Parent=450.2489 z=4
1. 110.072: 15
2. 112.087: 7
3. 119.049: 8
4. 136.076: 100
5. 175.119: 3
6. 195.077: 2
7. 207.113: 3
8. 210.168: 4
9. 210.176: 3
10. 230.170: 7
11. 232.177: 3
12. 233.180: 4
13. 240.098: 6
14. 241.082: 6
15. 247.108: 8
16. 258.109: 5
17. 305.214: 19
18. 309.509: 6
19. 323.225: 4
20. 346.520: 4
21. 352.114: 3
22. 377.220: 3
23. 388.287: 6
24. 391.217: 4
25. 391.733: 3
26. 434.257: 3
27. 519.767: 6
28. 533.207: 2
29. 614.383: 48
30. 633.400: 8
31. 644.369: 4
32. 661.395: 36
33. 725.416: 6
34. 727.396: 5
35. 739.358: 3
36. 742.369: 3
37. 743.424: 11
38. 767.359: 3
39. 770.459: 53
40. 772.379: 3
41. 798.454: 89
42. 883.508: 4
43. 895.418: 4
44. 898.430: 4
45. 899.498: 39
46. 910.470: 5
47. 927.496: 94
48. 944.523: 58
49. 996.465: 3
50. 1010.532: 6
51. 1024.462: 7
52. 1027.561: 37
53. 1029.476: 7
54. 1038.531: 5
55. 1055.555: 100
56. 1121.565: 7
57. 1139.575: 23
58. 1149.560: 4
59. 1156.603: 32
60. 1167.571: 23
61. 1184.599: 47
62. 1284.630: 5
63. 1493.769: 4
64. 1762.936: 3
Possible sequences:
* [TMTpro]-RAEHEQEYK[TMTpro], probability 99%
Modified residues: a TMTpro tag on the N-terminus and a TMTpro tag on K9; Elemental formula: C66[13C]14H126N18[15N]4O24; Theoretical neutral mass: 1796.9666 Da; Precursor mass error: -0.1 ppm; Bonds covered: 5 of 8; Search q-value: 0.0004; Protein: non-specific serine/threonine protein kinase (TNIK, A0A9F5N4P2); Position in protein: 439-447; Taxon: Python bivittatus; Measured neutral mass: 1796.966 Da; Order taken from the database: R1-E3, Y8-K9
Peaks accounted for:
- immonium H, 110.072
- immonium R-17, 112.087
- immonium Y, 136.076
- internal EQ-18, 240.098
- internal EQ, 258.109
- whole tag, 305.214
- b4-17(2+), 391.217
- b6-17(2+), 519.767
- y2, 614.383
- a3, 633.400
- b3-17, 644.369
- b3, 661.395
- y3-18, 725.416
- y3, 743.424
- a4, 770.459
- b4, 798.454
- a5, 899.498
- b5-17, 910.470
- b5, 927.496
- a6, 1027.561
- b6-17, 1038.531
- b6, 1055.555
- a7, 1156.603
- b7-17, 1167.571
- b7, 1184.599

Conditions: The origin of the sample is Python bivittatus. The sample: material: heart ventricle tissue; mixed: pooled feeding timepoints (TMT multiplex). Protein cleavage by trypsin. Measured on Q Exactive HF-X. The software merged each recognised isotope cluster into one peak at charge 1.